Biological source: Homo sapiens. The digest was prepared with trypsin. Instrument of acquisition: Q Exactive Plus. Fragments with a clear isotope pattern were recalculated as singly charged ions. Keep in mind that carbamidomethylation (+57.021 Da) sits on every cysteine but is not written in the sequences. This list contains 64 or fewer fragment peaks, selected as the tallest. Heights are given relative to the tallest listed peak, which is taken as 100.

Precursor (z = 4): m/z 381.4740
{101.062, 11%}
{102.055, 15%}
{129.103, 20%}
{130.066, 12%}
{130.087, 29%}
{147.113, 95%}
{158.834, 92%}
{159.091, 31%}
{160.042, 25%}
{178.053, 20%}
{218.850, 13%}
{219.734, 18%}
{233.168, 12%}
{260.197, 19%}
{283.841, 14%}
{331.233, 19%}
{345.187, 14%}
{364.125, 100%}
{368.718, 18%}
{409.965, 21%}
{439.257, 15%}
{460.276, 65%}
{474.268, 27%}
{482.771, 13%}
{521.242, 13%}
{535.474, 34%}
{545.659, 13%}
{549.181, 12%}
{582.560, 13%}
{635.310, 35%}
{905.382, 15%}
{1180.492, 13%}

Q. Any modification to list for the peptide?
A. Nope.

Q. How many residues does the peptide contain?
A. Its length is 13 residues.

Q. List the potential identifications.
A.
1) KAHQLWLSVEALK (0.99)

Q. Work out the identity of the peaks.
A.
- 102.055: immonium E
- 129.103: y1-H2O
- 130.087: y1-NH3
- 147.113: y1
- 159.091: immonium W
- 260.197: y2
- 331.233: y3
- 439.257: b7++
- 460.276: y4
- 482.771: b8++